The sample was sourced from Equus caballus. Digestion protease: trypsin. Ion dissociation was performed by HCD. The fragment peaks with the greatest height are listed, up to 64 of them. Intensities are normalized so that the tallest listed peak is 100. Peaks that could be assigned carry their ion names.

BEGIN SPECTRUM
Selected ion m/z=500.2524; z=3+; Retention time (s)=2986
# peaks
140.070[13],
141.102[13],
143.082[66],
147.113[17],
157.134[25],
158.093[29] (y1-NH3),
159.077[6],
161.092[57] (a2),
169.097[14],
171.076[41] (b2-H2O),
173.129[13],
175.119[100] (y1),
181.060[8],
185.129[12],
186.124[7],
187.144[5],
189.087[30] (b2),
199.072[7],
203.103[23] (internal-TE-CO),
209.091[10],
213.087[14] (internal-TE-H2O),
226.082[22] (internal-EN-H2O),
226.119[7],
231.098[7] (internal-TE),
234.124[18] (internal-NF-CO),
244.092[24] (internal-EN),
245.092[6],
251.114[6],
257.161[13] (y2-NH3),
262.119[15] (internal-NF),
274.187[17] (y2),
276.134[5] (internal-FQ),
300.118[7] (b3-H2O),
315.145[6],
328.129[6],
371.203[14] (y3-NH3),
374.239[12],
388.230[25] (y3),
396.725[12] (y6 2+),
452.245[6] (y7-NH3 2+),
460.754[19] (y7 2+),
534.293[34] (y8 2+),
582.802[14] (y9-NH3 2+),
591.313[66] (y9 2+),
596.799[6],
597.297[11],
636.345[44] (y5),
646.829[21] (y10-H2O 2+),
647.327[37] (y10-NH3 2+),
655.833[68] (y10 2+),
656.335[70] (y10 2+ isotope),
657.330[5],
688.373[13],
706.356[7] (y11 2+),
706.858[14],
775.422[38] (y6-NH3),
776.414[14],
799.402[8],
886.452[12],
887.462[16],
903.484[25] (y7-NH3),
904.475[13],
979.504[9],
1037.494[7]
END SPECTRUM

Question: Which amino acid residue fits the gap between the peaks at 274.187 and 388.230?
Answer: The residue mass of asparagine (N) is 114.043, which matches the gap of 114.043.

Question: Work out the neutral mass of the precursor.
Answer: A neutral mass of 1497.735 Da follows from (m/z − 1.00728) × 3.

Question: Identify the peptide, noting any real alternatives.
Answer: STENFQRTFNVR
Chance of being right: 99%

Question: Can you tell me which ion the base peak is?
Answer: The m/z 175.119 peak is y1, meaning the last residue (R), charge 1+.